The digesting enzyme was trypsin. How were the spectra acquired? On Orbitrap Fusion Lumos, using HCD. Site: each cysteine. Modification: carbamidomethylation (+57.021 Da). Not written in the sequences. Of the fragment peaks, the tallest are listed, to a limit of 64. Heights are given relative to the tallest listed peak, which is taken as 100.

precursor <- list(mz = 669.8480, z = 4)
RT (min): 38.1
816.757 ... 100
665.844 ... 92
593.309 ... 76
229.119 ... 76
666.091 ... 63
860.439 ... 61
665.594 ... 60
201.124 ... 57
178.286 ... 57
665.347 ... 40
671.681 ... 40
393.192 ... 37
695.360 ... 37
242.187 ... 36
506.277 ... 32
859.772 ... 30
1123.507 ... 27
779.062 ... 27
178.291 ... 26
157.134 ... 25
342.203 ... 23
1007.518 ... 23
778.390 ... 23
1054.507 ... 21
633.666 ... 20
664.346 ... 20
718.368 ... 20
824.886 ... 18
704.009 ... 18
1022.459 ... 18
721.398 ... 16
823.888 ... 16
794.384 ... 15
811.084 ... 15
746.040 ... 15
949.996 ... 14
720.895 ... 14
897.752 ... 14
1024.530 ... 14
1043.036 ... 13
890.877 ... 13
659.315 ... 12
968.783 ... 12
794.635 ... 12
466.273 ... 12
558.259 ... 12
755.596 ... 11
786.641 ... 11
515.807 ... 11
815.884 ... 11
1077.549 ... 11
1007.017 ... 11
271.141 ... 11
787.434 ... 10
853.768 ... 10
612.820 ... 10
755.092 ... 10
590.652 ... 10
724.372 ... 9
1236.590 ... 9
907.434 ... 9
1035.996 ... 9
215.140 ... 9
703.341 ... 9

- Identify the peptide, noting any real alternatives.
  VEIVKPQHVICHLTDENASISMR
Match confidence: almost certain

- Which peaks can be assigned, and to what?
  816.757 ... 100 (y21+++)
665.844 ... 92 (precursor-NH3++++ iso1)
593.309 ... 76 (y5)
229.119 ... 76 (b2)
666.091 ... 63 (precursor-NH3++++ iso2)
860.439 ... 61 (unassigned)
665.594 ... 60 (precursor-NH3++++)
201.124 ... 57 (a2)
178.286 ... 57 (unassigned)
665.347 ... 40 (precursor-H2O++++)
671.681 ... 40 (b17+++)
393.192 ... 37 (y3)
695.360 ... 37 (b18+++)
242.187 ... 36 (unassigned)
506.277 ... 32 (y4)
859.772 ... 30 (y22+++)
1123.507 ... 27 (y10)
779.062 ... 27 (y20+++)
178.291 ... 26 (unassigned)
157.134 ... 25 (unassigned)
342.203 ... 23 (b3)
1007.518 ... 23 (b17++ iso1)
778.390 ... 23 (y7)
1054.507 ... 21 (y18++)
633.666 ... 20 (b16+++)
664.346 ... 20 (y6)
718.368 ... 20 (unassigned)
824.886 ... 18 (unassigned)
704.009 ... 18 (unassigned)
1022.459 ... 18 (y9)
721.398 ... 16 (b12++ iso1)
823.888 ... 16 (y14++)
794.384 ... 15 (unassigned)
811.084 ... 15 (unassigned)
746.040 ... 15 (y19+++)
949.996 ... 14 (b16++)
720.895 ... 14 (b12++)
897.752 ... 14 (unassigned)
1024.530 ... 14 (unassigned)
1043.036 ... 13 (unassigned)
890.877 ... 13 (unassigned)
659.315 ... 12 (unassigned)
968.783 ... 12 (unassigned)
794.635 ... 12 (unassigned)
466.273 ... 12 (b8++)
558.259 ... 12 (unassigned)
755.596 ... 11 (unassigned)
786.641 ... 11 (unassigned)
515.807 ... 11 (b9++)
815.884 ... 11 (unassigned)
1077.549 ... 11 (b19-NH3++)
1007.017 ... 11 (b17++)
271.141 ... 11 (unassigned)
787.434 ... 10 (unassigned)
853.768 ... 10 (unassigned)
612.820 ... 10 (y21++++)
755.092 ... 10 (unassigned)
590.652 ... 10 (b15+++)
724.372 ... 9 (b19+++)
1236.590 ... 9 (y11)
907.434 ... 9 (y8)
1035.996 ... 9 (unassigned)
215.140 ... 9 (internal LT)
703.341 ... 9 (y18+++)